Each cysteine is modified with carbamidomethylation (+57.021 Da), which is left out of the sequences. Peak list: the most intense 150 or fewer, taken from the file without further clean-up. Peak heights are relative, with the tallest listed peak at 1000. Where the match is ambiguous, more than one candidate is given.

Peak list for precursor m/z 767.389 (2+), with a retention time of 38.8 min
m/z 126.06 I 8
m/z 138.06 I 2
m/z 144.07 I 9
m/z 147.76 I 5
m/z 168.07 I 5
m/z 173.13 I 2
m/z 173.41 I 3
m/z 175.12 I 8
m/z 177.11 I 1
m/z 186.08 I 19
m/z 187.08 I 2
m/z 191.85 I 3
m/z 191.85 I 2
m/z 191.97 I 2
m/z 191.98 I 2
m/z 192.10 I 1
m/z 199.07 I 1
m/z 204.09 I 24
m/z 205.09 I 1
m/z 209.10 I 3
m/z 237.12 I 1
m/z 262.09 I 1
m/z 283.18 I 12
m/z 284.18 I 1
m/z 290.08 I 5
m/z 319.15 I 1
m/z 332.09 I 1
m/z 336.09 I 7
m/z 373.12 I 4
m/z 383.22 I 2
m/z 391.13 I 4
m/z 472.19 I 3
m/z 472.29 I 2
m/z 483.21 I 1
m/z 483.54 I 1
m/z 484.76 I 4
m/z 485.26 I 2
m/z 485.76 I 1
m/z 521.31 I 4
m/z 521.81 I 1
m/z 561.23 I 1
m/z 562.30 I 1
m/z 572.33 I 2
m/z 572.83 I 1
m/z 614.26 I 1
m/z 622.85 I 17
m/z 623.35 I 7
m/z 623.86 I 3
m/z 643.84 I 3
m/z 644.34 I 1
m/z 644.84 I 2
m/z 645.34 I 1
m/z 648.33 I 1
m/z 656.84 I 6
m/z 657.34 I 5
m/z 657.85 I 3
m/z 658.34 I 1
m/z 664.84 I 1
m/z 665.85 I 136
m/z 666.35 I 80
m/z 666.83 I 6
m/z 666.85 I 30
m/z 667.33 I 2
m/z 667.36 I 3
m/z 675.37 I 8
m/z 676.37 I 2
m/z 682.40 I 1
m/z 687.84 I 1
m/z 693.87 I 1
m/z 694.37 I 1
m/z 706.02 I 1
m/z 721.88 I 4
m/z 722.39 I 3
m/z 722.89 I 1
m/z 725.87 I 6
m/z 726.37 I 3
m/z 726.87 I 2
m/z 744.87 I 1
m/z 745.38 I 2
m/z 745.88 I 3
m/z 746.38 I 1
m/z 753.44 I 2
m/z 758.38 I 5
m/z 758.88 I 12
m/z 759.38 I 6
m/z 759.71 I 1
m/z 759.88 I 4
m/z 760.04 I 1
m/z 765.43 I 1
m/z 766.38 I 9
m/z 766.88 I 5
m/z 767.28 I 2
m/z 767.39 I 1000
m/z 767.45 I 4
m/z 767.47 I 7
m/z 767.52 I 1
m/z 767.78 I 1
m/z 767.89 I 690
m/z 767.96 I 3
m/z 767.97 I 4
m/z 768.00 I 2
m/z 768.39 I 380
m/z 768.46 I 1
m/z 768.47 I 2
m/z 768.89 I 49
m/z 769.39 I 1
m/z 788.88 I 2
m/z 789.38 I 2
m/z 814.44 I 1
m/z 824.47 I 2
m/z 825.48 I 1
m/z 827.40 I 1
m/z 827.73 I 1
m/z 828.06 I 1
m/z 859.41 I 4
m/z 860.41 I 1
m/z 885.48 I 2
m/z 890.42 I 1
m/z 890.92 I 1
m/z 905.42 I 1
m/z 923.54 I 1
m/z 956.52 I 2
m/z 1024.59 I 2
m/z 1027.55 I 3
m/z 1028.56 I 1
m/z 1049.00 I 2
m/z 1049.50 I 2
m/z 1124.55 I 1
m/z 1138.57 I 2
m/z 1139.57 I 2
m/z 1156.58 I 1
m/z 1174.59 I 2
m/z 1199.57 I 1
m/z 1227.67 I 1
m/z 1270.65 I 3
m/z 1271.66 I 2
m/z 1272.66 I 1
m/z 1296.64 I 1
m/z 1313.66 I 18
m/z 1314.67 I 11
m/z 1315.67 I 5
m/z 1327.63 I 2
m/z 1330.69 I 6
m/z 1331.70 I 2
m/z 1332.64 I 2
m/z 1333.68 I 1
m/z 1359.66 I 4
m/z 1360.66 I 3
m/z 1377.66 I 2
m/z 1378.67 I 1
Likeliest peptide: CETVAAARPVT[+203.0794]R
Posterior probability: 40%
Precursor neutral mass: 1532.763 Da
Labelled peaks: 175.12 = y1 | 262.09 = a2 | 290.08 = b2 | 373.12 = b3-H2O | 391.13 = b3 | 472.19 = b4-H2O | 561.23 = b5 | 572.33 = y9²⁺ | 572.83 = y9²⁺ 13C | 614.26 = b6-H2O | 622.85 = y10²⁺ | 623.35 = y10²⁺ 13C | 623.86 = y10²⁺ 13C2 | 675.37 = y4 | 676.37 = y4 13C | 758.38 = precursor-H2O²⁺ | 758.88 = precursor-NH3²⁺ | 759.38 = precursor-NH3²⁺ 13C | 759.88 = precursor-NH3²⁺ 13C2 | 767.39 = precursor²⁺ | 814.44 = y5-NH3 | 859.41 = b8 | 860.41 = b8 13C | 885.48 = y6-NH3 | 956.52 = y7-NH3 | 1027.55 = y8-NH3 | 1028.56 = y8-NH3 13C | 1227.67 = y10-NH3 | 1359.66 = b11 | 1360.66 = b11 13C

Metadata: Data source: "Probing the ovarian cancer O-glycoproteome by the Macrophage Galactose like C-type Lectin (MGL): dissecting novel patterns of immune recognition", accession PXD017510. Species: Homo sapiens. The study probes the ovarian cancer O-glycoproteome for Tn-carrying glycopeptides that bind the dendritic cell lectin MGL, using lectin weak affinity chromatography with MGL or VVA on glycoengineered ovarian cancer cells (COSMC knockout SimpleCells) and tumor tissues. These runs are VVA-enriched glycopeptides from total cell lysate or secretome of two ovarian cancer cell lines. Sample conditions: strain: OVCAR-3; material: secretome (conditioned culture medium); genotype: COSMC knockout (SimpleCell); medium: RPMI 1640 with 10% fetal calf serum; health: ovarian cancer; extract: VVA lectin weak affinity chromatography Tn-glycopeptide enrichment. The peptides come from proteins digested with trypsin. Fragmentation: HCD; instrument: Orbitrap Fusion.